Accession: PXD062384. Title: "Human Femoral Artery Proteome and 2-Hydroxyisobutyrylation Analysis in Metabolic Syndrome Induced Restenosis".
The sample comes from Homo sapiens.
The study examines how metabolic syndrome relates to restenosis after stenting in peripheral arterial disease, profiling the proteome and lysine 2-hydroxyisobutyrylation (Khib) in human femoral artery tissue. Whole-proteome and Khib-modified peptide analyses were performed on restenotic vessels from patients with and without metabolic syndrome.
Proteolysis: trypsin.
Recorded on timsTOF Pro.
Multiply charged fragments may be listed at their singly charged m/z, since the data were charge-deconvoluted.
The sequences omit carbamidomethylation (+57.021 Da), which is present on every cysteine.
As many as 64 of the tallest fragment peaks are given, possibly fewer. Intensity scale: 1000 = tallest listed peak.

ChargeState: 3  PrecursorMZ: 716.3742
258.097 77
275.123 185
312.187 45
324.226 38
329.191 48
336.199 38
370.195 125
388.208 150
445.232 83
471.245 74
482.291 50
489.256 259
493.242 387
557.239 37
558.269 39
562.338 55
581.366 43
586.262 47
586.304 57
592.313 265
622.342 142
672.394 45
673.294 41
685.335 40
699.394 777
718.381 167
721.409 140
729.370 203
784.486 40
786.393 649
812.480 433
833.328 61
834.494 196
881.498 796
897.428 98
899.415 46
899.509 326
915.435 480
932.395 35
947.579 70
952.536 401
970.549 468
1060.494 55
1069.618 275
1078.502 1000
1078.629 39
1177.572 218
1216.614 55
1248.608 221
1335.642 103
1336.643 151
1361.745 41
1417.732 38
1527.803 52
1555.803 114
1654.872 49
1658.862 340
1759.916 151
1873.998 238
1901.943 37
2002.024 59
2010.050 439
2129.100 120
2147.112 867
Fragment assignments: 1078.502 = y9 | 2147.112 = precursor | 881.498 = b8-H2O | 699.394 = b6 | 786.393 = y7 | 915.435 = y8 | 970.549 = b9 | 2010.050 = y18 | 812.480 = b7 | 952.536 = b9-H2O | 493.242 = y4 | 1658.862 = y15 | 899.509 = b8 | 1069.618 = b10 | 592.313 = y5 | 489.256 = b4 | 1248.608 = y11 | 1177.572 = y10 | 729.370 = y6 | 275.123 = b2 | 1759.916 = y16 | 1336.643 = y12 13C | 388.208 = b3 | 370.195 = b3-H2O | 1555.803 = b14 | 1335.642 = y12 | 897.428 = y8-H2O | 471.245 = b4-H2O | 586.304 = b5 | 1060.494 = y9-H2O | 1527.803 = a14 | 1654.872 = b15 | 581.366 = int PLLSAV | 784.486 = a7 | 324.226 = int PLL | 1901.943 = b17
Possible peptides:
#1 HHITPLLSAVYEGHVSCVK | almost certain
Modified residues: only the fixed ones | Formula: C96H151N27O27S | Monoisotopic mass: 2146.0993 Da | Precursor error: +0.7 ppm | Organism: Homo sapiens | Order not shown by the fragments: S16-C17, V18-K19